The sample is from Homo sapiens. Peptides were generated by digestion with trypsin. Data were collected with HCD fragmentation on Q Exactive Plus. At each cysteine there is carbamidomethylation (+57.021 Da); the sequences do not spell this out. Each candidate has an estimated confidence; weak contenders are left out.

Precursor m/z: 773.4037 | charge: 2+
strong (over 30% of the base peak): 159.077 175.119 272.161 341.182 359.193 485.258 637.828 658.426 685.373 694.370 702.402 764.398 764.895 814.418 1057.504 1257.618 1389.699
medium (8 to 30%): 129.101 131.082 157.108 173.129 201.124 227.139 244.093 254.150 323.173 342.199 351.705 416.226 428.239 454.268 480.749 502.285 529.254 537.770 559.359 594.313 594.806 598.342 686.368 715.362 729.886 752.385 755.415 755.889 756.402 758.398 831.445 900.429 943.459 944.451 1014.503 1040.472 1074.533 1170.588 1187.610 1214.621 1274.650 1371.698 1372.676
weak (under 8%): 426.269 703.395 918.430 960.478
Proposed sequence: SALSLNEESLGNRR, probability 99%
Mods: none | Calculated mass: 1544.7907 Da | Share of listed intensity explained: 77% | Bonds covered: 10 of 13 | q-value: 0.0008 | Source protein: Eukaryotic translation initiation factor 4B (EIF4B, P23588) | Specificity: one end was not made by the enzyme
Ion assignments: {"a2": 131.08, "y1-18": 157.11, "b2": 159.08, "int(LS-28)": 173.13, "y1": 175.12, "int(LS)": 201.12, "int(NE)": 244.09, "b3-18": 254.15, "b3": 272.16, "b4-18": 341.18, "b4": 359.19, "y7(2+)": 416.23, "y3-17": 428.24, "b5-18": 454.27, "y8(2+)": 480.75, "y4-17": 485.26, "y4": 502.29, "y9-17(2+)": 529.25, "y9(2+)": 537.77, "y10(2+)": 594.31, "y5-17": 598.34, "y11(2+)": 637.83, "y6-17": 685.37, "y12(2+)": 694.37, "y6": 702.40, "b7": 715.36, "y13(2+)": 729.89, "parent-18(2+)": 764.40, "parent-17(2+)": 764.90, "y7-17": 814.42, "y7": 831.45, "y8-17": 943.46, "y8": 960.48, "y9-17": 1057.50, "y9": 1074.53, "y10-17": 1170.59, "y10": 1187.61, "y11-17": 1257.62, "y11": 1274.65, "b13": 1371.70}